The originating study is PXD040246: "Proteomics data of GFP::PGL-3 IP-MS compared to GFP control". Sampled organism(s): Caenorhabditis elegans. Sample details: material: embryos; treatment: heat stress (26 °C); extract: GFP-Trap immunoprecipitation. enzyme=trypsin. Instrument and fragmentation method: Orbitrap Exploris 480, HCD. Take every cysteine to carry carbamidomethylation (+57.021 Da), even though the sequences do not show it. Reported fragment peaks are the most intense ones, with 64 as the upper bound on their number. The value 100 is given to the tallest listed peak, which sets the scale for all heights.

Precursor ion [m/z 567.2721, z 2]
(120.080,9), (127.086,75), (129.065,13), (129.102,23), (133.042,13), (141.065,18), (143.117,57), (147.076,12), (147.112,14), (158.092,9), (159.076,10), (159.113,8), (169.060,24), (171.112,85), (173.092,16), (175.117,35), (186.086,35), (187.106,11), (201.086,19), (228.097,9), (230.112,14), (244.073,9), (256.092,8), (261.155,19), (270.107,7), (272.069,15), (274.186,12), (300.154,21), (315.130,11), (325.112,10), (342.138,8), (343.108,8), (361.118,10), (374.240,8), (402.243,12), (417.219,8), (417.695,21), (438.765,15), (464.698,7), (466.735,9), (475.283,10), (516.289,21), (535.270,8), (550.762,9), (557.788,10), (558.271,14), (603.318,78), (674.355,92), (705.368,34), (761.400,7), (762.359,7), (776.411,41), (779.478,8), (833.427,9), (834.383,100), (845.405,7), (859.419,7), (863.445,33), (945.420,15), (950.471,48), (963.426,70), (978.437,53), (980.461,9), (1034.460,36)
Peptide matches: {"VAECASNQVR": 0.99}
Modifications: only the fixed ones
Precursor error: +0.1 ppm
Bonds covered: 9 of 9
Source protein: Serine/threonine-protein phosphatase 4 regulatory subunit 1 (ppfr-1, G5ECH5)
Identified fragments:
(120.080,9) [?], (127.086,75) [?], (129.065,13) [?], (129.102,23) [?], (133.042,13) [imm(C(cam))], (141.065,18) [internal AS-H2O], (143.117,57) [a2], (147.076,12) [?], (147.112,14) [?], (158.092,9) [y1-NH3], (159.076,10) [internal AS], (159.113,8) [?], (169.060,24) [?], (171.112,85) [b2], (173.092,16) [internal AE-CO], (175.117,35) [y1], (186.086,35) [?], (187.106,11) [?], (201.086,19) [internal AE], (228.097,9) [?], (230.112,14) [?], (244.073,9) [?], (256.092,8) [?], (261.155,19) [?], (270.107,7) [?], (272.069,15) [?], (274.186,12) [y2], (300.154,21) [b3], (315.130,11) [?], (325.112,10) [?], (342.138,8) [?], (343.108,8) [?], (361.118,10) [internal AEC], (374.240,8) [?], (402.243,12) [y3], (417.219,8) [?], (417.695,21) [y7(2+)], (438.765,15) [?], (464.698,7) [?], (466.735,9) [?], (475.283,10) [?], (516.289,21) [y4], (535.270,8) [?], (550.762,9) [?], (557.788,10) [?], (558.271,14) [?], (603.318,78) [y5], (674.355,92) [y6], (705.368,34) [?], (761.400,7) [?], (762.359,7) [?], (776.411,41) [?], (779.478,8) [?], (833.427,9) [?], (834.383,100) [y7], (845.405,7) [?], (859.419,7) [?], (863.445,33) [?], (945.420,15) [y8-H2O], (950.471,48) [?], (963.426,70) [y8], (978.437,53) [?], (980.461,9) [?], (1034.460,36) [y9]